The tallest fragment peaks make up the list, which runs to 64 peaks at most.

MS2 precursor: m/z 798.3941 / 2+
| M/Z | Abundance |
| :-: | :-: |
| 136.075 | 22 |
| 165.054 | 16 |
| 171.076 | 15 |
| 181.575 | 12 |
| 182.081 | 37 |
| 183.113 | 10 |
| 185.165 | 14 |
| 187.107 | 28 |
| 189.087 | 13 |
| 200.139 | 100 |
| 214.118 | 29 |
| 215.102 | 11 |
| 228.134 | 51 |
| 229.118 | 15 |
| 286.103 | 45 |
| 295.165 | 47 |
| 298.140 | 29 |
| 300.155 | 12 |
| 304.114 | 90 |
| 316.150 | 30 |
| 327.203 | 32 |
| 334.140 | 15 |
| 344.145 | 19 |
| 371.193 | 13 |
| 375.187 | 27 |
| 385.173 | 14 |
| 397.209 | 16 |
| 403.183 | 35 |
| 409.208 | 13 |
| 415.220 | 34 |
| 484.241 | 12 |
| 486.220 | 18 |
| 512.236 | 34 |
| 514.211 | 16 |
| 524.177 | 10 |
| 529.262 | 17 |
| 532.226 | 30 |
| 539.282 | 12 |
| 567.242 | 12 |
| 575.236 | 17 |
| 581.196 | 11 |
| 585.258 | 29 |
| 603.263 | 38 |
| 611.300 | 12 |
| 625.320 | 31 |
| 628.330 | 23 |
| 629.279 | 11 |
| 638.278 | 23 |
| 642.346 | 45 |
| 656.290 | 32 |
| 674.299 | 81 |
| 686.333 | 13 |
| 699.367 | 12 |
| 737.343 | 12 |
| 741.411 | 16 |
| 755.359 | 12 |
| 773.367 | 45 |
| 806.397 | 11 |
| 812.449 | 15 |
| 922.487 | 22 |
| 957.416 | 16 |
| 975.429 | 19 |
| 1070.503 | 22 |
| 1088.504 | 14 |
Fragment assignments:
y1: 182.081
y2: 295.165
y3: 409.208
y8: 922.487
b2: 189.087
b3: 304.114
b4: 403.183
b5: 532.226
b6: 603.263
b7: 674.299
b8: 773.367
b10: 975.429
b11: 1088.504
y7-NH3: 806.397
b2-H2O: 171.076
b3-H2O: 286.103
b4-H2O: 385.173
b5-H2O: 514.211
b7-H2O: 656.290
b8-H2O: 755.359
b10-H2O: 957.416
b11-H2O: 1070.503
a4: 375.187
internal DV-CO: 187.107
internal NL-CO: 200.139
internal VN: 214.118
internal DV: 215.102
internal NL: 228.134
internal VE: 229.118
internal TDV-H2O: 298.140
internal VEA: 300.155
internal TDV: 316.150
internal LVN: 327.203
internal DVE: 344.145
internal VEAA: 371.193
internal VN(+0.98)SL: 415.220
imm(Y): 136.075
Leading candidate: STDVEAAVN(+0.98)SLVNLY
Conf.: strong, 90%
Molecular formula: C69H110N16O27
Calculated monoisotopic mass: 1594.7726 Da
Intensity explained: 70%
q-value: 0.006
Source protein: Ferritin light chain (FTL, P02792)
Location: 10-24
Taxon: Homo sapiens
Observed mass: 1594.774 Da
Order not fixed by the main ion series: S1-T2, N9-S10

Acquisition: Sample origin: Homo sapiens. Proteolysis was carried out with chymotrypsin. How were the spectra acquired? On Orbitrap Eclipse, using HCD.